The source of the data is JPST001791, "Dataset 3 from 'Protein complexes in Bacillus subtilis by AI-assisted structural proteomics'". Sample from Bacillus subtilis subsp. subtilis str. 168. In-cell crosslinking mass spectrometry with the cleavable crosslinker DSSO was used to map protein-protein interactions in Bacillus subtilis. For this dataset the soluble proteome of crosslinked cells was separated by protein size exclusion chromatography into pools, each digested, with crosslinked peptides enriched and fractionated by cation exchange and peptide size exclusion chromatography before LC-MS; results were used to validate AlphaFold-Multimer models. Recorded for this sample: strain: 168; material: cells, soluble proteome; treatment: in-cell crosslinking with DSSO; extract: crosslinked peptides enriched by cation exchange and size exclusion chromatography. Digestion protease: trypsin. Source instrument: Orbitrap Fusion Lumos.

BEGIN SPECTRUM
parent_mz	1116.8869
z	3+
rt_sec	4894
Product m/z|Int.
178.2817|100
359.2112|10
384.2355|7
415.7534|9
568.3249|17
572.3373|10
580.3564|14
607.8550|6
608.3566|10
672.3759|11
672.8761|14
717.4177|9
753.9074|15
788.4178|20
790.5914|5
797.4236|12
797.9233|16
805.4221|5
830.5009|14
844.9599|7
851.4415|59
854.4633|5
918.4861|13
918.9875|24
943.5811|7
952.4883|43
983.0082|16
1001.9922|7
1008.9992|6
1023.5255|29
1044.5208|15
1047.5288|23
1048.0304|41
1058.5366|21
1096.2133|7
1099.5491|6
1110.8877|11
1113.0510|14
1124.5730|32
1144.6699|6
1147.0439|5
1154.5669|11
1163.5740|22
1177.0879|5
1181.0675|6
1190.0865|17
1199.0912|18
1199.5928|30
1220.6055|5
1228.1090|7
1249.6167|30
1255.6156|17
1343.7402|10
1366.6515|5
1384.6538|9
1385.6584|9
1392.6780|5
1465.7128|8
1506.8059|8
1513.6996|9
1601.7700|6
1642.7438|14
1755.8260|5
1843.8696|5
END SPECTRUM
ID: RNIPVHILAEAEYSIEEEMTATPADFFVR
Confidence: confident
PTMs: none
Theoretical neutral mass: 3347.6496 Da
Error: -3.2 ppm
Backbone bonds with an ion: 19 of 28
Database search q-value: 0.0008
Source protein: Aerobic glycerol-3-phosphate dehydrogenase (glpD, P18158)
Position in protein: 473-501
Neutral mass: 3347.639 Da
Assigned peaks: 359.21 b6^2+ | 384.24 b3 | 415.75 b7^2+ | 568.32 y4 | 572.34 b10^2+ | 580.36 b5 | 607.86 b11^2+ | 672.38 b12^2+ | 672.88 b12^2+ 13C | 717.42 b6 | 753.91 b13^2+ | 788.42 b14-H2O^2+ | 797.42 b14^2+ | 797.92 b14^2+ 13C | 830.50 b7 | 844.96 b15-H2O^2+ | 851.44 y7 | 918.49 b16^2+ | 918.99 b16^2+ 13C | 943.58 b8 | 952.49 y8 | 983.01 b17^2+ | 1023.53 y9 | 1047.53 b18^2+ | 1048.03 b18^2+ 13C | 1110.89 precursor-H2O^3+ | 1113.05 b19^2+ | 1124.57 y10 | 1154.57 b20-H2O^2+ | 1163.57 b20^2+ | 1190.09 b21-H2O^2+ | 1199.09 b21^2+ | 1199.59 b21^2+ 13C | 1249.62 b22^2+ | 1255.62 y11 | 1343.74 b12 | 1366.65 y12-H2O | 1384.65 y12 | 1385.66 y12 13C | 1506.81 b13 | 1513.70 y13 | 1642.74 y14 | 1755.83 y15